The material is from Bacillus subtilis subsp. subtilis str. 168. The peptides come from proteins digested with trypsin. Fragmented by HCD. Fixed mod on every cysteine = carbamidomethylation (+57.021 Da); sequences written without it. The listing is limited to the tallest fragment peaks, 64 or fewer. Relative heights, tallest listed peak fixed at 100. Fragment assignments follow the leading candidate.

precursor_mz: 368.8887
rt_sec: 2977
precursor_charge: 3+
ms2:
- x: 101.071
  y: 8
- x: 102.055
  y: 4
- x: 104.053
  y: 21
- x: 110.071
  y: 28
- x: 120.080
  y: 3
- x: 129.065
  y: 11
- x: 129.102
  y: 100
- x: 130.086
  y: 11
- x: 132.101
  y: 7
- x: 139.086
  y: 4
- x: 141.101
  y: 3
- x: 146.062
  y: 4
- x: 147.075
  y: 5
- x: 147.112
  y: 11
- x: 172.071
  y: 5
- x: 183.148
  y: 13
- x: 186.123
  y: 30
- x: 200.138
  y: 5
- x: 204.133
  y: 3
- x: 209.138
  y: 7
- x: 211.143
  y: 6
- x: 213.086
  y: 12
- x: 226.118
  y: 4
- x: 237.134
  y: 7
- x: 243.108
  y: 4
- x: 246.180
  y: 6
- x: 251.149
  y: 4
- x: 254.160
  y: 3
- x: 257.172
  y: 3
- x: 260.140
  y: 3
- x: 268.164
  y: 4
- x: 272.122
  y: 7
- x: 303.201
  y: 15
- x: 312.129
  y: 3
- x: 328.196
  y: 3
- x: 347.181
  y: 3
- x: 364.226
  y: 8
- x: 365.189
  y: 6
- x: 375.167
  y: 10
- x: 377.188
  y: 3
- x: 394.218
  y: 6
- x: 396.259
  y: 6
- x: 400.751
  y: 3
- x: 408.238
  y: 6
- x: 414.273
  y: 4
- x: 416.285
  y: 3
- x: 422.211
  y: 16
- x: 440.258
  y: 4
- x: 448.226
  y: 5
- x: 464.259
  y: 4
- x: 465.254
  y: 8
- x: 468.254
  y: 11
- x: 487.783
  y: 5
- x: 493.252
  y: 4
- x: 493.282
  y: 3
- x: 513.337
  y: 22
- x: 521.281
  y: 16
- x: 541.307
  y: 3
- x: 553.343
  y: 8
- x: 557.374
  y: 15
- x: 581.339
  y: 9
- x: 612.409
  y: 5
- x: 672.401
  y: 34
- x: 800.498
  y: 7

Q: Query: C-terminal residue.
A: The residue is valine (V).

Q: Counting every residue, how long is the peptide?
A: The peptide is 11 residues long.

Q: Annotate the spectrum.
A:
y2	246.18
y3	303.20
y4	416.29
y5	513.34
y5++	257.17
y6	612.41
b2	129.07
b3	243.11
b5	493.25
a2	101.07
a5	465.25
Imm-H	110.07

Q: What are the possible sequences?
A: AGNIHVPIGKV (confidence 99%)

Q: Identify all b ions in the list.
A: b2, b3 and b5.

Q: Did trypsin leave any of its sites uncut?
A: missed=1; after K10.